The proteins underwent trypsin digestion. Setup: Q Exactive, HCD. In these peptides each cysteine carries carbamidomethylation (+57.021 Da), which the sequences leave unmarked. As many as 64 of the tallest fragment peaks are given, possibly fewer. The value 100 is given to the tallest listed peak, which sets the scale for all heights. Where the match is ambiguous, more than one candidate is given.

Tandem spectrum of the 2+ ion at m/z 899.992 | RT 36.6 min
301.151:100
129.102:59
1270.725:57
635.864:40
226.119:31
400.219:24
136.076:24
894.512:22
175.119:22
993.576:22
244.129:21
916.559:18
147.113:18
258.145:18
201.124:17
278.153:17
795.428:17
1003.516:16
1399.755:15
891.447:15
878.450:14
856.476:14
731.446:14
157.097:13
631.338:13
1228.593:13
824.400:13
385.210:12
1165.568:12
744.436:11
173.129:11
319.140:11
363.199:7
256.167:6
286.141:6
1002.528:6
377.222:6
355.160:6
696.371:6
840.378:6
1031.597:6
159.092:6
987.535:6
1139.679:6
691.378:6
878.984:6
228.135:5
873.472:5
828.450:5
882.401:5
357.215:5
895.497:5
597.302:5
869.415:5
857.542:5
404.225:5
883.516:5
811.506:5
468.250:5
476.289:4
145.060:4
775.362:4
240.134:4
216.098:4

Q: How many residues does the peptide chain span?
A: 18 residues long.

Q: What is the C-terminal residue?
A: Lysine, written K.

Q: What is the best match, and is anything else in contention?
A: (+43.01)-TVGVEPAADGKGVVVVMK, 0.90

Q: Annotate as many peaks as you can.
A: 129.102 = y1-H2O; 145.060 = b1; 147.113 = y1; 157.097 = internal VG; 226.119 = b2-H2O; 240.134 = internal PAA; 244.129 = b2; 256.167 = internal VGV; 278.153 = y2; 286.141 = internal GVE; 301.151 = b3; 355.160 = internal PAAD; 377.222 = y3; 385.210 = internal VGVE; 400.219 = b4; 476.289 = y4; 635.864 = y13²⁺; 691.378 = y14-H2O²⁺; 731.446 = y7; 916.559 = y9; 1031.597 = y10; 1270.725 = y13; 1399.755 = y14

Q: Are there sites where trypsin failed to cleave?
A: missed=1; after K11.